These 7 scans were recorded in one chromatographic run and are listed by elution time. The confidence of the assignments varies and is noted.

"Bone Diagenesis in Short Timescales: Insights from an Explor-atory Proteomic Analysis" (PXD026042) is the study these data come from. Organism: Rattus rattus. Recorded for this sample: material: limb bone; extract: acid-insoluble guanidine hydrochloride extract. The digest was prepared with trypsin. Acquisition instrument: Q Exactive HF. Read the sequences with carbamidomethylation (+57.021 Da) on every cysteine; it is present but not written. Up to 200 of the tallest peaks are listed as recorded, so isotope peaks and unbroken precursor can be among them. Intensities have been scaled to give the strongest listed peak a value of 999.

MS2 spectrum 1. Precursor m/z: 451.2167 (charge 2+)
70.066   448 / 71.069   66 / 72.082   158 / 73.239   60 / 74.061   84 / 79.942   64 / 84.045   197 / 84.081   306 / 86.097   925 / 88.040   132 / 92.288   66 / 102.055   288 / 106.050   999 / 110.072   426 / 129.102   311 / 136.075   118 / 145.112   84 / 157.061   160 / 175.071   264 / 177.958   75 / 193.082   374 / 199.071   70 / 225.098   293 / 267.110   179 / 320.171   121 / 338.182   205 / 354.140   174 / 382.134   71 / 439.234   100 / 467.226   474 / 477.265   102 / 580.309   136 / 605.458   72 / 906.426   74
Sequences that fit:
1. ISHELESS | 99%
Formula: C37H60N10O16; Theoretical neutral mass: 900.4189 Da; Error: -0.0 ppm; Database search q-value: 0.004; Neutral mass: 900.419 Da
Annotated peaks: 84.045 [E-H2O immonium] | 86.097 [L/I immonium] | 88.040 [y1-H2O] | 102.055 [E immonium] | 106.050 [y1] | 110.072 [H immonium] | 175.071 [y2-H2O] | 193.082 [y2] | 225.098 [internal SH] | 267.110 [internal HE] | 320.171 [b3-H2O] | 338.182 [b3] | 354.140 [internal SHE] | 439.234 [a4] | 467.226 [b4] | 580.309 [b5]

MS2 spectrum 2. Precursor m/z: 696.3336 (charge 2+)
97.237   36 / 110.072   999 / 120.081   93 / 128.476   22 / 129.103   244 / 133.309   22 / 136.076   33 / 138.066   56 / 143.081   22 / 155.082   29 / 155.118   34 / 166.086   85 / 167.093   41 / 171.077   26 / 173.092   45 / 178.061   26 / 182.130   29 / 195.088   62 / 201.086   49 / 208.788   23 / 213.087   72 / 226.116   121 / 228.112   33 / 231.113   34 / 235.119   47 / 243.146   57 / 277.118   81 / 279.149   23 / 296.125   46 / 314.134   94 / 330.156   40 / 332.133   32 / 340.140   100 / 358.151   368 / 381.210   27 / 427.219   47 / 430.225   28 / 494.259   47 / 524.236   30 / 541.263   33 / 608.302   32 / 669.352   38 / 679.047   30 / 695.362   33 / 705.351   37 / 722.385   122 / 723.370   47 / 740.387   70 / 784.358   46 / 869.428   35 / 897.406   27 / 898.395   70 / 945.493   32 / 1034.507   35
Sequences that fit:
1. YGHPDTLNKAEF | 50%
Neutral mass: 1390.653 Da
Annotated peaks: 110.072 [H immonium] | 120.081 [F immonium] | 136.076 [Y immonium] | 166.086 [y1] | 167.093 [internal GH-CO] | 173.092 [internal AE-CO] | 195.088 [internal GH] | 201.086 [internal AE] | 213.087 [internal PD] | 235.119 [internal HP] | 243.146 [internal NK] | 277.118 [y2-H2O] | 296.125 [internal PDT-H2O] | 314.134 [internal PDT] | 330.156 [a3] | 340.140 [b3-H2O] | 358.151 [b3] | 427.219 [internal PDTL] | 494.259 [y4] | 541.263 [internal PDTLN] | 608.302 [y5] | 669.352 [internal PDTLNK] | 784.358 [b7] | 898.395 [b8] | 1034.507 [y9]

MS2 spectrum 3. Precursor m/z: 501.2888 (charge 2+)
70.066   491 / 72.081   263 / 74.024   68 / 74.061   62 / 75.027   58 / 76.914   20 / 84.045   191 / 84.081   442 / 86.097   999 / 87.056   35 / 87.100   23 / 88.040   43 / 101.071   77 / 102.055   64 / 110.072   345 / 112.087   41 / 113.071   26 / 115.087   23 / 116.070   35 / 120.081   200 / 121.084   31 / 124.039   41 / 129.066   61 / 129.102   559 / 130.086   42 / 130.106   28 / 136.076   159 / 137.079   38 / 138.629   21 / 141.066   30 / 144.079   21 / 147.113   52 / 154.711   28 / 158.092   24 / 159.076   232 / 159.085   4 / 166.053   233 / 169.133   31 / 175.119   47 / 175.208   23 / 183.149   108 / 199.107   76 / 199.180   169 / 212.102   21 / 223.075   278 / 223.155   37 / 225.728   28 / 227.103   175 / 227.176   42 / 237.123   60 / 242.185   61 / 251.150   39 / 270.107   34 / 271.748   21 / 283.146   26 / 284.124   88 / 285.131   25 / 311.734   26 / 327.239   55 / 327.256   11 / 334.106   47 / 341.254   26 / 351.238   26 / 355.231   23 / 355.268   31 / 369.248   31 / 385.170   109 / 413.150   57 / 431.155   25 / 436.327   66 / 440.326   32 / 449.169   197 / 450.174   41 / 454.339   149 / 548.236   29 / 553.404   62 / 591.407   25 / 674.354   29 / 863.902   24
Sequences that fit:
1. ILKVVPEGM(ox) | 99%
Formula: C45H80N10O13S; Theoretical neutral mass: 1000.5627 Da; Error: +0.3 ppm; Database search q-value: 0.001; Neutral mass: 1000.563 Da
Annotated peaks: 70.066 [P immonium] | 72.081 [V immonium] | 84.045 [E-H2O immonium] | 84.081 [K-NH3 immonium] | 86.097 [L/I immonium] | 87.100 [L/I immonium 13C] | 102.055 [E immonium] | 159.076 [y2-CH4SO] | 166.053 [y1] | 199.107 [internal PE-CO] | 199.180 [a2] | 223.075 [y2] | 227.103 [internal PE] | 227.176 [b2] | 242.185 [internal LK] | 284.124 [internal PEG] | 327.239 [internal KVV] | 334.106 [y3-H2O] | 341.254 [internal LKV] | 355.268 [b3] | 385.170 [y4-CH4SO] | 431.155 [y4-H2O] | 436.327 [b4-H2O] | 440.326 [internal LKVV] | 449.169 [y4] | 450.174 [y4 13C] | 454.339 [b4] | 548.236 [y5] | 553.404 [b5]

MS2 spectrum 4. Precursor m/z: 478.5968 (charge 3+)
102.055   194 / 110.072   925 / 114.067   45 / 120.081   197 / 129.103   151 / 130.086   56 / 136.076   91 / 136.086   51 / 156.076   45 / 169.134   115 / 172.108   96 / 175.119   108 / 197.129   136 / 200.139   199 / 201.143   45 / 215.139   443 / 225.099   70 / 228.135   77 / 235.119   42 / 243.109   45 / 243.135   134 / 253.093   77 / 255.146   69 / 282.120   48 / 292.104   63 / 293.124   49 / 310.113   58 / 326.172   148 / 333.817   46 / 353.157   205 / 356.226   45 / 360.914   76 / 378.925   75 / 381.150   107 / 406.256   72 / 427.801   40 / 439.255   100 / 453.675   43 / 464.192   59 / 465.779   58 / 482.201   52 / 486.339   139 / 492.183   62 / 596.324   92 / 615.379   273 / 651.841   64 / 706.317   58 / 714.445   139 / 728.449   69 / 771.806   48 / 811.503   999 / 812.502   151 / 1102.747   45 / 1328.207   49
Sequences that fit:
1. LEAGDHPVELLAR(me) | 25%
2. LEAGDHPVE(me)LLAR | 5%
Neutral mass: 1432.769 Da
Annotated peaks, taking the likeliest candidate: 102.055 [E immonium] | 110.072 [H immonium] | 169.134 [internal PV-CO] | 172.108 [y1-NH3] | 197.129 [internal PV] | 215.139 [a2] | 225.099 [internal DH-CO] | 235.119 [internal HP] | 243.135 [b2] | 253.093 [internal DH] | 310.113 [internal GDH] | 326.172 [internal PVE] | 356.226 [y3-NH3] | 381.150 [internal AGDH] | 406.256 [y7 2+] | 439.255 [internal PVEL] | 465.779 [y8-H2O 2+] | 486.339 [y4] | 596.324 [y11 2+] | 615.379 [y5] | 651.841 [y12-H2O 2+] | 714.445 [y6] | 811.503 [y7] | 812.502 [y7 13C]

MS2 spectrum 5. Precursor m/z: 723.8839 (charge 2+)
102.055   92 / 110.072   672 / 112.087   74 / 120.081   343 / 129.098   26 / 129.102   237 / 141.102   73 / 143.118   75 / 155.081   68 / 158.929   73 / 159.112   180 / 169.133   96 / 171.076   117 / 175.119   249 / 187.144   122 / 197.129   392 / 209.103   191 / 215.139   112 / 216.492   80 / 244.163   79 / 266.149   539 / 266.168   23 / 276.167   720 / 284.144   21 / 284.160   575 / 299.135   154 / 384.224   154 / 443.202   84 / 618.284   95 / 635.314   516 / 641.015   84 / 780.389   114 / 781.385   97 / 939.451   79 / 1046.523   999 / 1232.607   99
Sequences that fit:
1. LTSVPSNIPFDTR | 90%
Formula: C64H103N17O21; Theoretical neutral mass: 1445.7514 Da; Error: +1.2 ppm; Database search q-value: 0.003; Neutral mass: 1445.753 Da
Annotated peaks: 112.087 [R-NH3 immonium] | 120.081 [F immonium] | 175.119 [y1] | 187.144 [a2] | 197.129 [b2-H2O] | 215.139 [b2] | 276.167 [y2] | 284.160 [b3-H2O] | 299.135 [internal PSN] | 618.284 [y5-NH3] | 635.314 [y5] | 1046.523 [y9]

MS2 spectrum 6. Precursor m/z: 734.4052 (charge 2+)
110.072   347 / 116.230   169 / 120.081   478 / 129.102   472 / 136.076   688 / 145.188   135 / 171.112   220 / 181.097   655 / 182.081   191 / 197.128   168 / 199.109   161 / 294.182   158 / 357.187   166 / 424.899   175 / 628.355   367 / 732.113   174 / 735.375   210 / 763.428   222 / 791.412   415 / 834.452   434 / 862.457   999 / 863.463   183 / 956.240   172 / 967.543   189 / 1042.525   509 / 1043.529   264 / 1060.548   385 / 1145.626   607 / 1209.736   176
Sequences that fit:
1. RNPFLYAPTILY | 80%
Neutral mass: 1466.796 Da
Annotated peaks: 120.081 [F immonium] | 136.076 [Y immonium] | 182.081 [y1] | 628.355 [b5] | 763.428 [a6] | 791.412 [b6] | 862.457 [b7] | 863.463 [b7 13C] | 1060.548 [b9]

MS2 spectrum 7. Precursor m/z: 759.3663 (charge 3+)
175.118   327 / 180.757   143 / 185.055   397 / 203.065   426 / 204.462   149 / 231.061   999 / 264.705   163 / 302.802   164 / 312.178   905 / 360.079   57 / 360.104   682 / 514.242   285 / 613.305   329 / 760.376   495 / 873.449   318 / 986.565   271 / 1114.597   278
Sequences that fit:
1. DDEIFEGDIQQLLFVSDHR | 90%
Formula: C100H150N26O35; Theoretical neutral mass: 2275.0757 Da; Error: +0.6 ppm; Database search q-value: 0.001; Neutral mass: 2275.077 Da
Annotated peaks: 175.118 [y1] | 203.065 [a2] | 231.061 [b2] | 312.178 [y2] | 360.104 [b3] | 514.242 [y4] | 613.305 [y5] | 873.449 [y7] | 1114.597 [y9]